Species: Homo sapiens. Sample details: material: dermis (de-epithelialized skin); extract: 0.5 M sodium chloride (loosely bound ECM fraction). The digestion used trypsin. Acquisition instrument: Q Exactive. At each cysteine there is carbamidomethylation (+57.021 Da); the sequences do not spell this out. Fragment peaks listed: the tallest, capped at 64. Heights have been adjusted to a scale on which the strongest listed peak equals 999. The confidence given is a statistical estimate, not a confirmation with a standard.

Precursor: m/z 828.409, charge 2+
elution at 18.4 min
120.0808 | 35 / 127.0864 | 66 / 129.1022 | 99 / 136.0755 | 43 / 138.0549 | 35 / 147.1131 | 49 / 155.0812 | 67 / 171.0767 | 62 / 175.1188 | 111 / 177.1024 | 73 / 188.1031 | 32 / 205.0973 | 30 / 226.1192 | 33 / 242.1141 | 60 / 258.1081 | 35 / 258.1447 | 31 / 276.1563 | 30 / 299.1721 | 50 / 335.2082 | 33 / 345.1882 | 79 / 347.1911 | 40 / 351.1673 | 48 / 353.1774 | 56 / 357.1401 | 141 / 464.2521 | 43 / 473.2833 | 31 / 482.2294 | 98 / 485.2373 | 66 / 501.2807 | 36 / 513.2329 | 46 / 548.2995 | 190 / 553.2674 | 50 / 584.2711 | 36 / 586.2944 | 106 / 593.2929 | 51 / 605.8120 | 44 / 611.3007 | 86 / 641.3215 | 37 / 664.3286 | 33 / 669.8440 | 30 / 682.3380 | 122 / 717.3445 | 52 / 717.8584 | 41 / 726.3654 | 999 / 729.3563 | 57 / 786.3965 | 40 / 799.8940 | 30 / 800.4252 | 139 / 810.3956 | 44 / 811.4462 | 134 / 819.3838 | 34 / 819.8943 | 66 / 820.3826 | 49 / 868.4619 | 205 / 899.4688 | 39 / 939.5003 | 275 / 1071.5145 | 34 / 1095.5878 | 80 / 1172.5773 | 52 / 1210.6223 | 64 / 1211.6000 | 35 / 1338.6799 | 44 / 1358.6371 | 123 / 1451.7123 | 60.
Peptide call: GFP[Oxidation]GADGVAGPKGPAGER
How sure: strong, 90%
Molecular formula: C71H110N22O24
Calculated mass: 1654.8063 Da
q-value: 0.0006
Source protein: Collagen alpha-1(I) chain (COL1A1, P02452)
Location: 494-511
Interpreted peaks:
120.0808 | 35 imm F / 127.0864 | 66 int. GP-CO / 129.1022 | 99 ? / 136.0755 | 43 ? / 138.0549 | 35 ? / 147.1131 | 49 ? / 155.0812 | 67 int. GP / 171.0767 | 62 int. P[Oxidation]G / 175.1188 | 111 y1+ / 177.1024 | 73 a2+ / 188.1031 | 32 ? / 205.0973 | 30 b2+ / 226.1192 | 33 int. AGP / 242.1141 | 60 int. P[Oxidation]GA / 258.1081 | 35 int. AGE / 258.1447 | 31 ? / 276.1563 | 30 ? / 299.1721 | 50 ? / 335.2082 | 33 ? / 345.1882 | 79 ? / 347.1911 | 40 ? / 351.1673 | 48 ? / 353.1774 | 56 ? / 357.1401 | 141 int. P[Oxidation]GAD / 464.2521 | 43 ? / 473.2833 | 31 ? / 482.2294 | 98 ? / 485.2373 | 66 ? / 501.2807 | 36 ? / 513.2329 | 46 int. P[Oxidation]GADGV / 548.2995 | 190 y12++ / 553.2674 | 50 ? / 584.2711 | 36 ? / 586.2944 | 106 y6+ / 593.2929 | 51 ? / 605.8120 | 44 y13++ / 611.3007 | 86 ? / 641.3215 | 37 ? / 664.3286 | 33 ? / 669.8440 | 30 y15++ / 682.3380 | 122 ? / 717.3445 | 52 ? / 717.8584 | 41 y16-NH3++ / 726.3654 | 999 y16++ / 729.3563 | 57 ? / 786.3965 | 40 ? / 799.8940 | 30 y17++ / 800.4252 | 139 ? / 810.3956 | 44 ? / 811.4462 | 134 y8+ / 819.3838 | 34 ? / 819.8943 | 66 prec-NH3++ / 820.3826 | 49 ? / 868.4619 | 205 y9+ / 899.4688 | 39 ? / 939.5003 | 275 y10+ / 1071.5145 | 34 ? / 1095.5878 | 80 y12+ / 1172.5773 | 52 ? / 1210.6223 | 64 y13+ / 1211.6000 | 35 ? / 1338.6799 | 44 y15+ / 1358.6371 | 123 ? / 1451.7123 | 60 y16+.